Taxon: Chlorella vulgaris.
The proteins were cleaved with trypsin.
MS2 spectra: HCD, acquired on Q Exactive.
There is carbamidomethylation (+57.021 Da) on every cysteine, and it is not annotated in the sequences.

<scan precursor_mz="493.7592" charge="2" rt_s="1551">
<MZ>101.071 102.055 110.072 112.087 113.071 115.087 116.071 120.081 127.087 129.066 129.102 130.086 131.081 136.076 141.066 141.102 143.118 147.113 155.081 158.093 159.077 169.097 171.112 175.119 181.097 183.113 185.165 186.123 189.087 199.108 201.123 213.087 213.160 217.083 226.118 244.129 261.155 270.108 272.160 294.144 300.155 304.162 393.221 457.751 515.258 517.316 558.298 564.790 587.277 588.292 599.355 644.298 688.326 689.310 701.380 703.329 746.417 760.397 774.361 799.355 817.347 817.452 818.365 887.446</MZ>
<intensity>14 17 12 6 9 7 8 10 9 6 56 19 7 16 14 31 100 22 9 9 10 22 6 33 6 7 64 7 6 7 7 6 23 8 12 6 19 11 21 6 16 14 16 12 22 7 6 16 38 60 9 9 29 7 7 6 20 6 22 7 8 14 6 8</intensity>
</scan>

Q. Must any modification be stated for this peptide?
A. No, none to report.

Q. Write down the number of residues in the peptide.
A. The peptide is 9 residues long.

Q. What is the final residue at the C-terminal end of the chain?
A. Lysine, symbol K.

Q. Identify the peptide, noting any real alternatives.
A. VLADPTENK - 99%

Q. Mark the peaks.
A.
ion	m/z
y1	147.113
y2	261.155
y6	703.329
y7	774.361
y8	887.446
b2	213.160
y1-H2O	129.102
y1-NH3	130.086
y2-NH3	244.129
a2	185.165
int(LAD)	300.155
E immonium	102.055